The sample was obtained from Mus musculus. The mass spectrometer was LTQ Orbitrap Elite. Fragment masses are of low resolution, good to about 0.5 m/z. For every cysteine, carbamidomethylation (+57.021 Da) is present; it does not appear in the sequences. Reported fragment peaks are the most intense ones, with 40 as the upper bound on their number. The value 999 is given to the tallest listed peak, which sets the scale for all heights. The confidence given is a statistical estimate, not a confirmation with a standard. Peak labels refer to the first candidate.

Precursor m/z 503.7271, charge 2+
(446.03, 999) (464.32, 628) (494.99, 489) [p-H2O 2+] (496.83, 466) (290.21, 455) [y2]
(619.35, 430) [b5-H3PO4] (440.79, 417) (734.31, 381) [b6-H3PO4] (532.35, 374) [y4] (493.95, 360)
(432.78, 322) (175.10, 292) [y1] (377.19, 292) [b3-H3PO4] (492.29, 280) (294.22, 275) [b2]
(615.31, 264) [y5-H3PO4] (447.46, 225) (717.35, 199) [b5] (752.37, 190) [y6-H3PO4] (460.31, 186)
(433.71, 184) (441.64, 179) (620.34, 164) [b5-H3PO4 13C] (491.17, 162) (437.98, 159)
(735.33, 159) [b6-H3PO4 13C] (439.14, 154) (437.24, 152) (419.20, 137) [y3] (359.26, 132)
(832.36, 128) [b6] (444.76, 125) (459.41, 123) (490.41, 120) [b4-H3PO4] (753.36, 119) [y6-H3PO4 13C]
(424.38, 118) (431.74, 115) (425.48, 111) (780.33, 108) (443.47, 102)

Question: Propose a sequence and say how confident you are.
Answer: RHT[Phospho]LEDR
ID confidence: 90%

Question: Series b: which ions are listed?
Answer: b2, b5 and b6.

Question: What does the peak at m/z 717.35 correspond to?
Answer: Ion: b5. m/z: 717.35. Corresponds to the first 5 residues (RHTLE), charge 1+.

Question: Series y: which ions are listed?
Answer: y1, y2, y3 and y4.